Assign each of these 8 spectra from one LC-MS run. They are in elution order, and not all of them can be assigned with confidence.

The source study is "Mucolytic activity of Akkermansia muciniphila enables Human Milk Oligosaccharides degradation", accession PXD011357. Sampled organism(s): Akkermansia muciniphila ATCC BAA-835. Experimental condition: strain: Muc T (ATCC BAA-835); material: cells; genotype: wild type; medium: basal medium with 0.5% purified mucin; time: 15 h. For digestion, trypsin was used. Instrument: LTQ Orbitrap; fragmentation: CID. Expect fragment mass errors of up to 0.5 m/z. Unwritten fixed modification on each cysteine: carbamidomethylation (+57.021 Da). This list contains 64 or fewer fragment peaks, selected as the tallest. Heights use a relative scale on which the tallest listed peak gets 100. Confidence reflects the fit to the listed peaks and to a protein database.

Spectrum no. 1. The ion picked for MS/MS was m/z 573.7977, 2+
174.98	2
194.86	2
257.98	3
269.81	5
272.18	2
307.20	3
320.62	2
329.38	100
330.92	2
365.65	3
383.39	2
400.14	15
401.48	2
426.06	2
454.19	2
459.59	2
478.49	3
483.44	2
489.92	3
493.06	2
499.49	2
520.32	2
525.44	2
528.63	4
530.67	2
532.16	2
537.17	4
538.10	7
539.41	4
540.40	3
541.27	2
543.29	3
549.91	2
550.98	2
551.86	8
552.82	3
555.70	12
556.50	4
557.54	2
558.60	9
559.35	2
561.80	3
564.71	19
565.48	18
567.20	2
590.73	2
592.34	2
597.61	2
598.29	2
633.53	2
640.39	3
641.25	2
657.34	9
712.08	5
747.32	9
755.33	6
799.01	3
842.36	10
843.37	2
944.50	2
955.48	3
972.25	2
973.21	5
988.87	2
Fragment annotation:
y3 400.14
y5 657.34
y5²⁺ 329.38
b7 747.32
y5-NH3 640.39
y6-NH3 755.33
y7-NH3 842.36
prec-H2O²⁺ 564.71
y7-NH3 isotope 843.37
Putative peptide: SSLSDTRPQR
Confidence in the match: 90%
Organism: Akkermansia muciniphila

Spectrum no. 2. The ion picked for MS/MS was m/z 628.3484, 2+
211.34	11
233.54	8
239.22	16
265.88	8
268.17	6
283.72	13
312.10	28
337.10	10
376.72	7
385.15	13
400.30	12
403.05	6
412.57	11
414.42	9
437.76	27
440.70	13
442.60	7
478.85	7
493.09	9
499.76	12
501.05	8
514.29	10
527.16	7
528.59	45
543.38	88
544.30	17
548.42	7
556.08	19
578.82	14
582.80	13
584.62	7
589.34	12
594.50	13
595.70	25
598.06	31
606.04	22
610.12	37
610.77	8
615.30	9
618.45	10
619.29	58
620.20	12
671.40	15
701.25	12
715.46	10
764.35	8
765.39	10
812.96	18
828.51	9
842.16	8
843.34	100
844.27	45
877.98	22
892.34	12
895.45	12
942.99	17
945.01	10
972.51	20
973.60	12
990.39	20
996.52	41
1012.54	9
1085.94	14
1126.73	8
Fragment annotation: no ion series assigned
Putative peptide: no confident match

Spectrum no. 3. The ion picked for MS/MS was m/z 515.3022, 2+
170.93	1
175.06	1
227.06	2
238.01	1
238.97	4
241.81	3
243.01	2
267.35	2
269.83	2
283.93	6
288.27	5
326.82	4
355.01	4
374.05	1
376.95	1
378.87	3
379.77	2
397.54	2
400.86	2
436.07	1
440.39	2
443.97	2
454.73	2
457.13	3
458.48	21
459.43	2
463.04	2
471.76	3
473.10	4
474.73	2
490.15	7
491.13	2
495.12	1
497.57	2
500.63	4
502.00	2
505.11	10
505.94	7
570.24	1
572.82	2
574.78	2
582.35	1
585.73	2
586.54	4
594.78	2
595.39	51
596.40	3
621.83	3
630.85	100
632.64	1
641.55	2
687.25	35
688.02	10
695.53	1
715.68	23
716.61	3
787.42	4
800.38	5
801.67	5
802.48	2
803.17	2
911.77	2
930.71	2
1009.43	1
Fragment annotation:
y2 288.27
y7 787.42
y8²⁺ 458.48
y6-NH3 641.55
Putative peptide: IEEASVLLR
Confidence in the match: 60%
Other possibilities: anything else (confidence 40%)

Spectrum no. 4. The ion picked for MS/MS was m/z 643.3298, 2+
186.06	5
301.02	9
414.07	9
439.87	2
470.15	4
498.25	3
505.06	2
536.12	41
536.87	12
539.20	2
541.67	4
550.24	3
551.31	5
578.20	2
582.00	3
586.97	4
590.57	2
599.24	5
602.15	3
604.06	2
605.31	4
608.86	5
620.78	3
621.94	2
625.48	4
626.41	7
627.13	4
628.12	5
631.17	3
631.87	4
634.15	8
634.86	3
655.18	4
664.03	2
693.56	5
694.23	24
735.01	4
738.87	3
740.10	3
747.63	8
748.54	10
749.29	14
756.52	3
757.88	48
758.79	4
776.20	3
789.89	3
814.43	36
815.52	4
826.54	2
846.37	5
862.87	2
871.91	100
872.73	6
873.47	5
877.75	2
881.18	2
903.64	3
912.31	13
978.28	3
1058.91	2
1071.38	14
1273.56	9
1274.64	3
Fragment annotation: no ion series assigned
Putative peptide: not identified

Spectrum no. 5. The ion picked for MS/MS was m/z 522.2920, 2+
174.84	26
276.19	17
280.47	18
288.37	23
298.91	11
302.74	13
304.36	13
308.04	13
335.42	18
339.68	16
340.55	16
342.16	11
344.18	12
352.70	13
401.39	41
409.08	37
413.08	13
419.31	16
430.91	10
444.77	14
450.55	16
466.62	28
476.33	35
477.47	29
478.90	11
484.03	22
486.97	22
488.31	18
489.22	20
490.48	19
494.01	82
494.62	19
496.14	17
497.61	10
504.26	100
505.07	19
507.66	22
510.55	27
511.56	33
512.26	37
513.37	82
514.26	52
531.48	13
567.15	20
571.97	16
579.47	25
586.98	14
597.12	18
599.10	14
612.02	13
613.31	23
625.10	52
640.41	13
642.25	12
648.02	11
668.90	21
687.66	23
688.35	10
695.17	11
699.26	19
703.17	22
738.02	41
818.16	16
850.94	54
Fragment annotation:
y1 174.84
y3 401.39
y5 613.31
b4 430.91
b4-H2O 413.08
b6-H2O 625.10
prec-H2O²⁺ 513.37
Putative peptide: EGDEVILLR
Confidence in the match: 80%
Other possibilities: anything else (confidence 20%)

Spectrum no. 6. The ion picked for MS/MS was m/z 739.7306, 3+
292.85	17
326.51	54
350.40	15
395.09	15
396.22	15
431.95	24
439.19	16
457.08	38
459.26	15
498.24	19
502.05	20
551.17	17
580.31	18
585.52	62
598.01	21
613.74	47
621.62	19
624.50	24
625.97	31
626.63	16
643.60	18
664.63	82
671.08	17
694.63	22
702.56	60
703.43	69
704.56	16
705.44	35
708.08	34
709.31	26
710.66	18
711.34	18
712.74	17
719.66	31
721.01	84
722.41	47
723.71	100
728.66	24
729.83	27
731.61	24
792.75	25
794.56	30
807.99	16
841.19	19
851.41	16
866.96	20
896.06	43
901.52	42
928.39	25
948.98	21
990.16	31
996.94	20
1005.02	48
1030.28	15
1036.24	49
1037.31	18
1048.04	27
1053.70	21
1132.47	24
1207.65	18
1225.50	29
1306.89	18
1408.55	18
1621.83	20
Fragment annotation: no ion series assigned
Putative peptide: no reliable match

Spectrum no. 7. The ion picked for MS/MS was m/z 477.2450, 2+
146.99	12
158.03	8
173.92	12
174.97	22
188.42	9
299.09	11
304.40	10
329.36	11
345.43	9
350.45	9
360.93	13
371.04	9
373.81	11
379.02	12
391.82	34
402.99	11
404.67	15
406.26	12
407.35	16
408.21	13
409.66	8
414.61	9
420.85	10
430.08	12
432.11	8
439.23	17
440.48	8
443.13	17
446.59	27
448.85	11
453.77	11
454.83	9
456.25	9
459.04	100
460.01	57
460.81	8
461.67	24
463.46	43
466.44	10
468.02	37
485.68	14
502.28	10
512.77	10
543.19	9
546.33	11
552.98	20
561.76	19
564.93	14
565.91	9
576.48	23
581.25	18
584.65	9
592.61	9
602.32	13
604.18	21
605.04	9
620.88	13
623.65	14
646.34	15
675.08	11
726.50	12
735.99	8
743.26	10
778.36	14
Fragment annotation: no ion series assigned
Putative peptide: no reliable match

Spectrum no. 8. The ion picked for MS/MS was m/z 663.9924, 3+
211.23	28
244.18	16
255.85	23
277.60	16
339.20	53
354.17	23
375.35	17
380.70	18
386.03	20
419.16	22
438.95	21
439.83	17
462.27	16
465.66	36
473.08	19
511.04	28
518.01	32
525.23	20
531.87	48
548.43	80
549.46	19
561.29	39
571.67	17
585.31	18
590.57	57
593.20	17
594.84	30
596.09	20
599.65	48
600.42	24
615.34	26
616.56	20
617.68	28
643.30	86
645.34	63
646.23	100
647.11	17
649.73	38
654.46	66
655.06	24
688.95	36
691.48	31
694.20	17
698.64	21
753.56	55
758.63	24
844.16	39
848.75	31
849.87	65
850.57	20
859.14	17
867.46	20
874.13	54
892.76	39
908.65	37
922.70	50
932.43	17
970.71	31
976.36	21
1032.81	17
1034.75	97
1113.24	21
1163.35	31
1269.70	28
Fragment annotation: no ion series assigned
Putative peptide: none found